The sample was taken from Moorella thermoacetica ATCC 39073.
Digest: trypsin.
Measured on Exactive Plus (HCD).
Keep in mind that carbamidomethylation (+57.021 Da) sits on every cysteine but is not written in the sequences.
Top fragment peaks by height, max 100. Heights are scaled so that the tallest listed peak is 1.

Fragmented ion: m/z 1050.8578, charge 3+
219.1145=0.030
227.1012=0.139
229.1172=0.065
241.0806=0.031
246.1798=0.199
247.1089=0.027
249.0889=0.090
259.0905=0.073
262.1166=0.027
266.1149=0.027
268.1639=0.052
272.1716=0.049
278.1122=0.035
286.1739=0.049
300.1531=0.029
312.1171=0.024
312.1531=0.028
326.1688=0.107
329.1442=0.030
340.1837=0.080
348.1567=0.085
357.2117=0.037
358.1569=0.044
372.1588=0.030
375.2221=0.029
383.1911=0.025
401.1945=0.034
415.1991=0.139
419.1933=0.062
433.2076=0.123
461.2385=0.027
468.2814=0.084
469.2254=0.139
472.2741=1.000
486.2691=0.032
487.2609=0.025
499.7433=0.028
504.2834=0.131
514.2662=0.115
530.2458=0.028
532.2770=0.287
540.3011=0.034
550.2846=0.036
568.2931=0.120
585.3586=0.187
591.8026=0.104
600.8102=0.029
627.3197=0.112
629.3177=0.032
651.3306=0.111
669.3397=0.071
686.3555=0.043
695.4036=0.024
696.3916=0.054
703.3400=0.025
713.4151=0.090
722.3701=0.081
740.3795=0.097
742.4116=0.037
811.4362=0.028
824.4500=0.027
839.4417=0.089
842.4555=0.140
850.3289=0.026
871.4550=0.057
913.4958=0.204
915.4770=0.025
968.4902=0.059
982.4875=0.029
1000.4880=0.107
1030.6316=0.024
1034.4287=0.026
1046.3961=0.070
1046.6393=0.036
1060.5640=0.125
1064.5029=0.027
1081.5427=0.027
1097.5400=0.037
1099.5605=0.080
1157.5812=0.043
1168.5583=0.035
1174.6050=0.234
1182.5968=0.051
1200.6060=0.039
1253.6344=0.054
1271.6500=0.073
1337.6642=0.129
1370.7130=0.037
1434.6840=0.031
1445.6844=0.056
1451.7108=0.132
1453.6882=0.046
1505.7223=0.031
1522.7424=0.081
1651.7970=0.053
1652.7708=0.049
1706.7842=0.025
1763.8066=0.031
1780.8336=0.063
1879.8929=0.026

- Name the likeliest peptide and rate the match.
  ALTM[Oxidation]VPLEEVTAVEEANYNFAEQLPEVK
Chance of being right: 0.99
Alternatives: none found

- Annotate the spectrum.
  472.2741 = y4 | 532.2770 = b5 | 1174.6050 = y10 | 913.4958 = y8 | 246.1798 = y2 | 585.3586 = y5 | 842.4555 = y7 | 227.1012 = internal-PE | 469.2254 = internal-PLEE | 415.1991 = b4-H2O | 1451.7108 = y12 | 504.2834 = a5 | 1337.6642 = y11 | 1060.5640 = y9 | 433.2076 = b4 | 568.2931 = internal-PLEEV | 514.2662 = b5-H2O | 326.1688 = internal-PEV | 1000.4880 = b9 | 249.0889 = internal-TM[Oxidation] | 713.4151 = y6 | 348.1567 = internal-TM[Oxidation]V | 468.2814 = b5-CH4SO | 1522.7424 = y13 | 340.1837 = internal-PLE | 1099.5605 = b10 | 1271.6500 = b12 | 259.0905 = internal-EE | 669.3397 = y11++ | 229.1172 = internal-EV | 1780.8336 = y15 | 871.4550 = b8 | 1253.6344 = b12-H2O | 696.3916 = y6-NH3 | 1651.7970 = y14 | 268.1639 = b3-H2O | 1182.5968 = b11-H2O | 286.1739 = b3 | 358.1569 = internal-EEV | 1157.5812 = y10-NH3 | 1200.6060 = b11 | 357.2117 = y6++ | 742.4116 = b7 | 1370.7130 = b13 | 278.1122 = internal-NY | 1434.6840 = y12-NH3 | 1505.7223 = y13-NH3 | 241.0806 = internal-EE-H2O | 1763.8066 = y15-NH3 | 219.1145 = internal-M[Oxidation]V-CO | 329.1442 = internal-AEQ | 375.2221 = y3 | 982.4875 = b9-H2O | 300.1531 = internal-AVE | 247.1089 = internal-M[Oxidation]V | 824.4500 = y7-H2O | 461.2385 = internal-LTM[Oxidation]V | 262.1166 = internal-NF | 1081.5427 = b10-H2O | 1879.8929 = y16 | 695.4036 = y6-H2O

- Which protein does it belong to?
  Pyruvate:ferredoxin oxidoreductase (Moth_0064, Q2RMD6), residues 758 to 785; it is shared, with other genes numbering 1.

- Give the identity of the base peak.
  The ion at m/z 472.2741 is y4, corresponding to the last 4 residues (PEVK), charge 1+.

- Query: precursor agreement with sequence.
  The calculated value is m/z 1050.8566, and the resulting error is +1.2 ppm.

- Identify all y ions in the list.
  y2, y3, y4, y5, y6, y7, y8, y9, y10, y11, y12, y13, y14, y15 and y16.